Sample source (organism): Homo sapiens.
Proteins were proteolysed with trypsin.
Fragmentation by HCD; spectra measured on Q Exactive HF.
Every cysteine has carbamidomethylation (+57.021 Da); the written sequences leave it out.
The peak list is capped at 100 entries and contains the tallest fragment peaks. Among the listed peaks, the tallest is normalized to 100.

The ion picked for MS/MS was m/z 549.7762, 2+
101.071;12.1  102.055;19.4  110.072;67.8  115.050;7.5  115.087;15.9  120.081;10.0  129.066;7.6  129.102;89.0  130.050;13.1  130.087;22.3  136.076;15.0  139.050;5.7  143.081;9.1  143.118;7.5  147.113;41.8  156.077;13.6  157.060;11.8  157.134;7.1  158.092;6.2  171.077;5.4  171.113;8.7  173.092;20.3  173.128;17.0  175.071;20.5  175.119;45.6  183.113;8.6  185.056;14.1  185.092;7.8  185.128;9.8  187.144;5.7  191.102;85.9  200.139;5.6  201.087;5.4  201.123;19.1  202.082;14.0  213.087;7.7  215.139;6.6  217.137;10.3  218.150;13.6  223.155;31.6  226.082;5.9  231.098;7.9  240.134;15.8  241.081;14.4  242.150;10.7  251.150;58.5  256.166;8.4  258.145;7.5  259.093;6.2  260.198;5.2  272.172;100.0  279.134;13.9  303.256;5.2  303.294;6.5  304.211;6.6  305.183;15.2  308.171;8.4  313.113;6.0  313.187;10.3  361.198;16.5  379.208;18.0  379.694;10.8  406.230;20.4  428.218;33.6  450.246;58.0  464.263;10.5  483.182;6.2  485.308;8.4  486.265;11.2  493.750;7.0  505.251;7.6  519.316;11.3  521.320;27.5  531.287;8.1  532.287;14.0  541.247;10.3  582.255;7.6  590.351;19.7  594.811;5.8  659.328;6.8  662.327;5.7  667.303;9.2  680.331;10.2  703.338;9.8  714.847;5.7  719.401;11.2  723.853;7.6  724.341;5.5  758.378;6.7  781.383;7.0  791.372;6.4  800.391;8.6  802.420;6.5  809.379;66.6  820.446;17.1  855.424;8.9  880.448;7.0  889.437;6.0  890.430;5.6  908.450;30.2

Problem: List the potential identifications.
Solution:
- AALAHSEEVTA (high, 99%)

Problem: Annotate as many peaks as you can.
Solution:
Imm-E	102.055
Imm-H	110.072
a2	115.087
b2	143.081
y2-18	173.092
y2	191.102
b3	256.166
b5	464.263
int HSEE	483.182
b10^2+	505.251
b7-18	662.327
b7	680.331
a8	781.383
b8-18	791.372
b8	809.379
a9	880.448
b9-18	890.430
b9	908.450

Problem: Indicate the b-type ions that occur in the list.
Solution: b2, b3, b5, b7, b8, b9 and b10.

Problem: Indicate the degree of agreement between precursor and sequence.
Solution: Theoretical m/z = 549.7749, thus error = +2.3 ppm.